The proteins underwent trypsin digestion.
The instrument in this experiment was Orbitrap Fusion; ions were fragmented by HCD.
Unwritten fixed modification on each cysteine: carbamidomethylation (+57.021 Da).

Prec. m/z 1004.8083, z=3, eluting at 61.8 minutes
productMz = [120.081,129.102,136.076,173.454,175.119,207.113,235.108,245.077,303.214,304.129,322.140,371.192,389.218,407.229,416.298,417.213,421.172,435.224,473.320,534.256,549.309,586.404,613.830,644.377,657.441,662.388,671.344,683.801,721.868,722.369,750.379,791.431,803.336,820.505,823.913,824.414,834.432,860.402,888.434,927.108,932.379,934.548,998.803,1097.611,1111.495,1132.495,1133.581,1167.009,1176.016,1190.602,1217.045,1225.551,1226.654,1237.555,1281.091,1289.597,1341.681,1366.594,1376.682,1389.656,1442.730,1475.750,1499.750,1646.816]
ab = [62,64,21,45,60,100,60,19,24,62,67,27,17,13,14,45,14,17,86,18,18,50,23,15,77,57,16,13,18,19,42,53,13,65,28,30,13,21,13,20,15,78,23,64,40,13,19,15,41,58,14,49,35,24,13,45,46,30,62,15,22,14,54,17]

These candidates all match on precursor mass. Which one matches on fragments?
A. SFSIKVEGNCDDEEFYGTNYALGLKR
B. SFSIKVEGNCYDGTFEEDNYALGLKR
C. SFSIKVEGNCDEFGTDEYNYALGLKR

SFSIKVEGNCDEFGTDEYNYALGLKR, labeled C. Matched b and y ions stand at 20 for A, 18 for B and 34 for C.

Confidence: 0.99
Annotation: imm(F) at 120.081, imm(Y) at 136.076, y1 at 175.119, a2 at 207.113, b2 at 235.108, int DE at 245.077, y2 at 303.214, b3-18 at 304.129, b3 at 322.140, a4 at 407.229, y3 at 416.298, b4-18 at 417.213, int FGTD at 421.172, b4 at 435.224, y4 at 473.320, y9^2 at 549.309, y5 at 586.404, y10^2 at 613.830, b6-18 at 644.377, y6 at 657.441, b6 at 662.388, y11^2 at 671.344, b12^2 at 683.801, y12^2 at 721.868, y12^2 13C at 722.369, y13^2 at 750.379, b7 at 791.431, y7 at 820.505, y14^2 at 823.913, y14^2 13C at 824.414, y15^2 at 888.434, y8 at 934.548, prec-18^3 at 998.803, y9 at 1097.611, y19^2 at 1111.495, y20-18^2 at 1167.009, y20^2 at 1176.016, y21-17^2 at 1217.045, y21^2 at 1225.551, y10 at 1226.654, b11 at 1237.555, y22-17^2 at 1281.091, y22^2 at 1289.597, y11 at 1341.681, b12 at 1366.594, y24^2 at 1389.656, y12 at 1442.730, y13 at 1499.750, y14 at 1646.816